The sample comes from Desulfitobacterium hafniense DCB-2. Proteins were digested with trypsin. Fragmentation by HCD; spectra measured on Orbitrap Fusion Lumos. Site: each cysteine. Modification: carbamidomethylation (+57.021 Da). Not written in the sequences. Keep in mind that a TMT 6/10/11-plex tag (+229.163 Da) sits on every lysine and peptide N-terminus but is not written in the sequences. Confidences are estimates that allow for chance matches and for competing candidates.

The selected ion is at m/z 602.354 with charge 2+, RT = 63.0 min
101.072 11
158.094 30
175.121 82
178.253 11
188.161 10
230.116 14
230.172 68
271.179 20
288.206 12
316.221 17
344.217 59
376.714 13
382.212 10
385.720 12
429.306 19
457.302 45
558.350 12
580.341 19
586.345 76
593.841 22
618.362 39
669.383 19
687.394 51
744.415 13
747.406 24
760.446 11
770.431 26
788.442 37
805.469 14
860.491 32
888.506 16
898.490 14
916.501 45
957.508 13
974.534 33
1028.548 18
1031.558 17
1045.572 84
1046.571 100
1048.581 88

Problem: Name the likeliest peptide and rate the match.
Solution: NLETTQIR
Confidence in the match: 99%
Not ruled out: none

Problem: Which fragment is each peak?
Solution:
y(1): 175.121
y(2): 288.206
y(5): 618.362
y(6): 747.406
y(7): 860.491
b(1): 344.217
b(2): 457.302
b(3): 586.345
b(4): 687.394
b(5): 788.442
b(6): 916.501
y(1)-17: 158.094
y(2)-17: 271.179
b(4)-18: 669.383
b(5)-18: 770.431
b(6)-18: 898.490
a(1): 316.221
a(2): 429.306
a(3): 558.350
a(5): 760.446
a(6): 888.506
p-17^2: 593.841
internal TQ: 230.116
immonium Q: 101.072
tag ion: 230.172

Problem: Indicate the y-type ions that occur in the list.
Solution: y1, y2, y5, y6 and y7.

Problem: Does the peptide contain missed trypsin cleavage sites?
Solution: Missed sites: 0.

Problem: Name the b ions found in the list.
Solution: b1, b2, b3, b4, b5 and b6.

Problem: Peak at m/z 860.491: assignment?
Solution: Ion y(7) is the peak at m/z 860.491: the last 7 residues (LETTQIR), charge 1+.